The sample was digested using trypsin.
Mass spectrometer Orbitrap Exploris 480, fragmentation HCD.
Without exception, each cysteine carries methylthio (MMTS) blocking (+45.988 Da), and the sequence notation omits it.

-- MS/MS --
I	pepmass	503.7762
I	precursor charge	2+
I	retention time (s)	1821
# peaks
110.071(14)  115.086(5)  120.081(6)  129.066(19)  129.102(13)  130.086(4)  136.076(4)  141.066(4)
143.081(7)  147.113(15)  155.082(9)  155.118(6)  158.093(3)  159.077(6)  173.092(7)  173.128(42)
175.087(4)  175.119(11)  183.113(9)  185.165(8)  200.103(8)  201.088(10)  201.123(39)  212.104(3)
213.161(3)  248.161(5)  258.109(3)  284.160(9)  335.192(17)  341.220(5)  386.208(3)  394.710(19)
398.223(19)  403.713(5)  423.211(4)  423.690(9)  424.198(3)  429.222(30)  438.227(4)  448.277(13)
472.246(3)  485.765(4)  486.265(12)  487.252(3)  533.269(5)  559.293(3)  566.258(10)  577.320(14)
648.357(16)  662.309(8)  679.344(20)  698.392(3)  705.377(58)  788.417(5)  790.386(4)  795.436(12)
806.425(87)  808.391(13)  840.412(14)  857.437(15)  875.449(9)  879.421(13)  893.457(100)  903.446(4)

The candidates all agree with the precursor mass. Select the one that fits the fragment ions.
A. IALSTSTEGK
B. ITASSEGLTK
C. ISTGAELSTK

ISTGAELSTK, labeled C.

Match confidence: 0.99
Ion assignments: 129.066 (internal GA), 129.102 (y1-H2O), 130.086 (y1-NH3), 141.066 (internal TG-H2O), 147.113 (y1), 159.077 (internal TG), 173.092 (internal AE-CO), 173.128 (a2), 183.113 (b2-H2O), 201.088 (internal AE), 201.123 (b2), 248.161 (y2), 258.109 (internal GAE), 284.160 (b3-H2O), 335.192 (y3), 394.710 (y8-H2O++), 403.713 (y8++), 438.227 (y9-H2O++), 448.277 (y4), 577.320 (y5), 648.357 (y6), 705.377 (y7), 788.417 (y8-H2O), 806.425 (y8), 875.449 (y9-H2O), 893.457 (y9)